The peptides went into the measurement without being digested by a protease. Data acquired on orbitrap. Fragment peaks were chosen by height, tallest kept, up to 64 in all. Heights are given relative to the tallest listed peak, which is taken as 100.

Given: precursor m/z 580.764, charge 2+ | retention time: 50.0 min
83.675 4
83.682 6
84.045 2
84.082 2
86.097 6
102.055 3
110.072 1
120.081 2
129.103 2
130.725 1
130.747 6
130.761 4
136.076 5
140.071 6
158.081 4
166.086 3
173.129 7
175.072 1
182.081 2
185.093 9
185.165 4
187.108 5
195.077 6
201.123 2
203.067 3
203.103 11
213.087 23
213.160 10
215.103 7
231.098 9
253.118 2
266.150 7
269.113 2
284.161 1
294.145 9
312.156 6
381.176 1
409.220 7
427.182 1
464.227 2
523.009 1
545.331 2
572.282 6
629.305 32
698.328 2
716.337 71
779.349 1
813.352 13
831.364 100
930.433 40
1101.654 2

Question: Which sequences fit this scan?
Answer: ETVDSGYRSF, almost certain

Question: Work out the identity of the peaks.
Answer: y7 = 831.364, y6 = 716.337, y8 = 930.433, y5 = 629.305, b2-18 = 213.087, y7-18 = 813.352, a2 = 203.103, b2 = 231.098, internal VD = 215.103, internal TV-28 = 173.129, y3 = 409.220, b3-18 = 312.156, y4 = 572.282, internal VD-28 = 187.108, imm. Y = 136.076, y1 = 166.086, internal DS = 203.067, a1 = 102.055, imm. F = 120.081, imm. E-18 = 84.045, internal SGYR = 464.227, y2 = 253.118, y6-18 = 698.328, internal TV = 201.123, b4-18 = 427.182, internal DS-28 = 175.072

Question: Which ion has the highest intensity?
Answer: m/z 831.364, ion y7, the last 7 residues (DSGYRSF), charge 1+.

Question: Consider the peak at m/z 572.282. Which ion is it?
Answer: m/z 572.282 is y4: the last 4 residues (YRSF), charge 1+.

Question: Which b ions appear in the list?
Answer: b2.